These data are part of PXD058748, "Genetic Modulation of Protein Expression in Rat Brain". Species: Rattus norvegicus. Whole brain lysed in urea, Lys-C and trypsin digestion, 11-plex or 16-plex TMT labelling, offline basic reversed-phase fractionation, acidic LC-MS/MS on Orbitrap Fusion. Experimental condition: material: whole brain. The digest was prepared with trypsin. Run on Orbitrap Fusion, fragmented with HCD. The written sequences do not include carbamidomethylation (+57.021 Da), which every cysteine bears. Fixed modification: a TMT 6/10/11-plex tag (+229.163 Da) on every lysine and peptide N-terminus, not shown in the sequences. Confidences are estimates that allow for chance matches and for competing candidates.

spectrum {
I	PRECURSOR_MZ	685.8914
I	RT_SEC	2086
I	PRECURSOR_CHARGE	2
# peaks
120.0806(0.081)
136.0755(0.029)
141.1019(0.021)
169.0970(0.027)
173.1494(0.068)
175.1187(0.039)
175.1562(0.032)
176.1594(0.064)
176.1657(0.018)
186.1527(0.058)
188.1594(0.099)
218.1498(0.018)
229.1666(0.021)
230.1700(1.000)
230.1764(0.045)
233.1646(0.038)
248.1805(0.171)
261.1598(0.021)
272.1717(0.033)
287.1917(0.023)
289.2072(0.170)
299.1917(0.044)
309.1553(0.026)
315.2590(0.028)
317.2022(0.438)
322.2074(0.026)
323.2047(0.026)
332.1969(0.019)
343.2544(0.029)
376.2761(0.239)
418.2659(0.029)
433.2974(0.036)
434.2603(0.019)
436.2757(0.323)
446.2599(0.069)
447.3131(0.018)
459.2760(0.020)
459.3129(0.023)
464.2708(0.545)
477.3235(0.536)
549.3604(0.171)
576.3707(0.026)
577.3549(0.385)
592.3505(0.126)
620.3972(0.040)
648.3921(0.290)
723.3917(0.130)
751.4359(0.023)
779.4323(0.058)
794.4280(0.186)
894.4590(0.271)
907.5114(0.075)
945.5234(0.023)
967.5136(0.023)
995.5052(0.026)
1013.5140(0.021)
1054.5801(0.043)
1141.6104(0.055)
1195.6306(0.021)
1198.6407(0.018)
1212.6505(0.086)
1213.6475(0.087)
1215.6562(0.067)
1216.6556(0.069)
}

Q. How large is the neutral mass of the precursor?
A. 1369.768 Da [(m/z − 1.00728) × 2].

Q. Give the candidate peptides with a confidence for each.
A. SFIAMDTK
Reliability: high, 99%

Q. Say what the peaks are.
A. 230.1700 = tag ion, 464.2708 = b2, 477.3235 = y2, 317.2022 = b1, 577.3549 = b3, 436.2757 = a2, 648.3921 = b4, 894.4590 = b6, 376.2761 = y1, 794.4280 = y5, 549.3604 = a3, 289.2072 = a1, 723.3917 = y4, 592.3505 = y3, 120.0806 = Imm-F, 907.5114 = y6, 446.2599 = b2-H2O, 779.4323 = b5, 1054.5801 = y7, 620.3972 = a4, 233.1646 = int FI-CO, 995.5052 = b7, 459.3129 = y2-H2O, 967.5136 = a7, 751.4359 = a5, 261.1598 = int FI, 332.1969 = int FIA

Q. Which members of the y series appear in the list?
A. y1, y2, y3, y4, y5, y6 and y7.

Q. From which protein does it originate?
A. von Willebrand factor A domain-containing protein 8 (Vwa8, A0A0G2K3W1), residues 1880 to 1887.